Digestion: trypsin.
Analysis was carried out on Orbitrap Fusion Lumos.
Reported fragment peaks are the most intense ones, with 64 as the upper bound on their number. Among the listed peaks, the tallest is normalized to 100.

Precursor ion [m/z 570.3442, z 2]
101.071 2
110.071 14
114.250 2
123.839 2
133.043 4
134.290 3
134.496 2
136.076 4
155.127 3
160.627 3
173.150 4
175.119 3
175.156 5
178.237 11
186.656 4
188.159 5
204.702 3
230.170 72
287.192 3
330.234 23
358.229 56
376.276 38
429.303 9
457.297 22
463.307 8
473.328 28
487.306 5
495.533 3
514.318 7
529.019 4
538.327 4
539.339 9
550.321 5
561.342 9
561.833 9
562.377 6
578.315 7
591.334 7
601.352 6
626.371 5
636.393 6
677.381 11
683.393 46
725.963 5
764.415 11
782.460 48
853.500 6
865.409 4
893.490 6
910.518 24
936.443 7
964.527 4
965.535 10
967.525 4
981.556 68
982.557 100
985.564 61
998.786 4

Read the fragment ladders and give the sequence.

The precursor is at m/z 570.3442, its charge is 2+, and its neutral mass is 1138.674 Da.

Take water plus a proton (19.018) as the start and read the y series from the C-terminus:
y1 376.276: +357.258 = K(+229.16)
y2 463.307: +87.031 = S
y3 562.377: +99.070 = V
y5 782.460: +220.083 = a gap that could be G + Y
y6 853.500: +71.040 = A
Last y -> MH+ (whole peptide): 286.18 = G with the terminal +229.16

The b series goes from the N-terminus, and its starting value is a proton (1.007):
b1 287.192: +286.185 = G with the terminal +229.16
b2 358.229: +71.037 = A
b4 578.315: +220.086 = a gap that could be G + Y
b5 677.381: +99.066 = V
b6 764.415: +87.034 = S
Delta mass, final b ion to full peptide (MH+ minus water): 357.26 = K(+229.16)

Reading, N- to C-terminus: [+229.1629]-GA[220.086 Da]VSK[+229.1629] (unresolved stretches are given as masses).

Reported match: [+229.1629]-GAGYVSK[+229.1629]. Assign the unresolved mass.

220.086 Da is GY, whose residues add up to 220.085.
The whole peptide comes to 1138.675 Da, against 1138.674 measured.

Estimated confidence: firm, 98%
Peaks accounted for:
- 136.076: imm. Y
- 230.170: cleaved tag
- 287.192: b1
- 330.234: a2
- 358.229: b2
- 376.276: y1
- 463.307: y2
- 550.321: a4
- 561.342: prec-H2O²⁺
- 561.833: prec-NH3²⁺
- 562.377: y3
- 578.315: b4
- 677.381: b5
- 764.415: b6
- 782.460: y5
- 853.500: y6
Likely interfering peptide: [+229.1629]-TPYC[+57.0215]NAHYPK[+229.1629] (3+, m/z 570.30): y2 473.328, b3 591.334, y3 636.393, b5 865.409, b6 936.443